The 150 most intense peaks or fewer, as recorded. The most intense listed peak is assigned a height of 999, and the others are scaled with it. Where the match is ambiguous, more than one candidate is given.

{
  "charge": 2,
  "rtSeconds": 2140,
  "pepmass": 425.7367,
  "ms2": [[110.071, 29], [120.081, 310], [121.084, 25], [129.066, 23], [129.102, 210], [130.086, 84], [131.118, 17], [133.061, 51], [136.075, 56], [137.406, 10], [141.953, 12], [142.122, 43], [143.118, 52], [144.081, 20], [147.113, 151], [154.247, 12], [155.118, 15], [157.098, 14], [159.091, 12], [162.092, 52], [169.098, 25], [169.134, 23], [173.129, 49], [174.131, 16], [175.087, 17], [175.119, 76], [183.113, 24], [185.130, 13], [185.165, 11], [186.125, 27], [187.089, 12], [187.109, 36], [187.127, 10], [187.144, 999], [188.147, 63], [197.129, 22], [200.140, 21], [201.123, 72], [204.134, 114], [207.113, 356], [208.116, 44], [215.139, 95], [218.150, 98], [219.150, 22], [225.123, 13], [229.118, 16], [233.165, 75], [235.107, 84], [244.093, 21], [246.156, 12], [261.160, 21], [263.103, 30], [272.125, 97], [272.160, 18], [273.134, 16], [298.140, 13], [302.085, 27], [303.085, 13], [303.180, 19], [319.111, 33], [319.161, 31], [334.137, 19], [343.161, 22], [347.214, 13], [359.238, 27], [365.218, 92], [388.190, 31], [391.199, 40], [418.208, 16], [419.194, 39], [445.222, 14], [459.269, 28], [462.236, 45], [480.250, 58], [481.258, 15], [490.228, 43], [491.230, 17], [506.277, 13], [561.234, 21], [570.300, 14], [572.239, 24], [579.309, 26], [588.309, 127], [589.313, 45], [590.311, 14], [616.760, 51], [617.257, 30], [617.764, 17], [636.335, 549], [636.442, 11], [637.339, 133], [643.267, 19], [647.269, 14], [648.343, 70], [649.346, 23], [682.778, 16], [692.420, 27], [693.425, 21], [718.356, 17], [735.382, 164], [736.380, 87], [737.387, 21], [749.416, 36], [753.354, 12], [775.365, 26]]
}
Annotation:
- 147.11: y(1)+
- 218.15: y(2)+
- 365.22: y(3)+
- 579.31: y(5)+
- 636.34: y(6)+
- 749.42: y(7)+
- 215.14: b(2)+
- 272.16: b(3)+
- 129.10: y(1)-H2O+
- 130.09: y(1)-NH3+
- 200.14: y(2)-H2O+
- 201.12: y(2)-NH3+
- 462.24: y(4)-H2O+
- 197.13: b(2)-H2O+
- 187.14: a(2)+
- 157.10: int(GV)
- 235.11: int(DF-CO)
- 263.10: int(DF)
- 272.13: int(GVD)
- 334.14: int(DFA)
- 419.19: int(GVDF)
- 120.08: imm(F)
- 121.08: imm(F) 13C
- 188.15: a(2)+ 13C
- 219.15: y(2)+ 13C
- 637.34: y(6)+ 13C
Likeliest peptide: TIGVDFAK
Confidence: near certain
Lower-ranked matches: none
Formula: C39H63N9O12
Calculated mass: 849.4596 Da
Explained intensity: 55%
Order not fixed by the main ion series: V4-D5

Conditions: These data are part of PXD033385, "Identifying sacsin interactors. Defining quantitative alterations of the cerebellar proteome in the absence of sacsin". The study covers Homo sapiens and Mus musculus. Conditions of this sample: strain: C57BL/6; material: cerebellum; genotype: wild type; extract: whole tissue lysate (8 M urea); method: Orbitrap Exploris 480. Proteins were digested with trypsin. Spectra were acquired by HCD fragmentation.